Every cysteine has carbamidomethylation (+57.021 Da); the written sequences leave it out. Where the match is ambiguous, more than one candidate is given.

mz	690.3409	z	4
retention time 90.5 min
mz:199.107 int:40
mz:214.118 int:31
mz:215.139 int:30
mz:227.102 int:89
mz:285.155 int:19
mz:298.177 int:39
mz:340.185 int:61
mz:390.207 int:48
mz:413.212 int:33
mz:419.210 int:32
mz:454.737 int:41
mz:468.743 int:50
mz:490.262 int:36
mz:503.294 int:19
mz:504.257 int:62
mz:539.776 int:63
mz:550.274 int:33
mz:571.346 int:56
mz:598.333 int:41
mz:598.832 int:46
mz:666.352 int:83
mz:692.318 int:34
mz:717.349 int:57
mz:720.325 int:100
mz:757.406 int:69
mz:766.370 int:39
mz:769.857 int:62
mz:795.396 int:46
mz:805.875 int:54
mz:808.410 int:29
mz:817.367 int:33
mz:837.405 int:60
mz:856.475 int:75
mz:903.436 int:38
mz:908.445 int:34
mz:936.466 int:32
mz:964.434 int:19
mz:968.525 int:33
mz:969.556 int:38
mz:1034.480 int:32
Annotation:
internal AAA: 214.118
internal AAAA: 285.155
y_3: 413.212
b_8^2: 468.743
b_9^2: 504.257
b_10^2: 539.776
y_4: 550.274
y_13^2: 720.325
b_6: 766.370
y_14^2: 769.857
y_18-NH3^2: 903.436
b_8: 936.466
y_8: 1034.480
First choice: HKIEEEVAAAAAVGSGGFAFHEHHEK
Conf.: 90%
Lower-ranked matches: none close
Mods: none
Mass error: +3.1 ppm
Backbone bonds with an ion: 9 of 25
Precursor neutral mass: 2757.334 Da
Residues whose order the peaks leave open: H1-E6, V7-A8, G14-F18, A19-E22, H24-K26

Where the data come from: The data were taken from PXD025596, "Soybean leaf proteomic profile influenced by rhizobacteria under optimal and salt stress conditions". The specimen is from Glycine max. The sample: material: leaf; setting: growth chamber, vermiculite; time: 28 days after planting. Peptides were produced with trypsin as the protease. Instrument = Q Exactive HF.